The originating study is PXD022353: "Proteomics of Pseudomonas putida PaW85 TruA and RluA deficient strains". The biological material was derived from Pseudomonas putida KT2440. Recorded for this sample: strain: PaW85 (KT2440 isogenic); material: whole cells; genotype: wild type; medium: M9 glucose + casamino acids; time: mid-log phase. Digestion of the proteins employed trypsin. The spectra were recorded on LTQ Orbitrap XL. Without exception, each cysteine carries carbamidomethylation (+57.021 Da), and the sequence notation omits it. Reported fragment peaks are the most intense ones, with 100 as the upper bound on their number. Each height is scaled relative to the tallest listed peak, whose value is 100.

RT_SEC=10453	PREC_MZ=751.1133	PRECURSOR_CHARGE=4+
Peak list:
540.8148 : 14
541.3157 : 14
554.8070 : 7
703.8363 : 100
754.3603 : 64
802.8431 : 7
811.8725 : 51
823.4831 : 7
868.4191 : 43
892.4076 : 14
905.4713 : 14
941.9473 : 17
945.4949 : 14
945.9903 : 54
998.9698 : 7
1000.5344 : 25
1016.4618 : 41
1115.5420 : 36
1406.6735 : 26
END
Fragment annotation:
  754.36 y6
  1016.46 y8 +DF
  1115.54 y9 +V
  1406.67 y12 +PGH
  703.84 y12²⁺
  811.87 y14²⁺ +DT
  868.42 y15²⁺ +I
  941.95 y16²⁺ +F
  998.97 y17²⁺ +N
  892.41 b8
Suggested sequence: AQDGKTYQLNFIDTPGHVDFTYEVSR
Match confidence: 0.90
Monoisotopic mass: 3000.4254 Da
Intensity explained: 72%
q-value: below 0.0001
Protein's organism: Pseudomonas putida
Precursor neutral mass: 3000.424 Da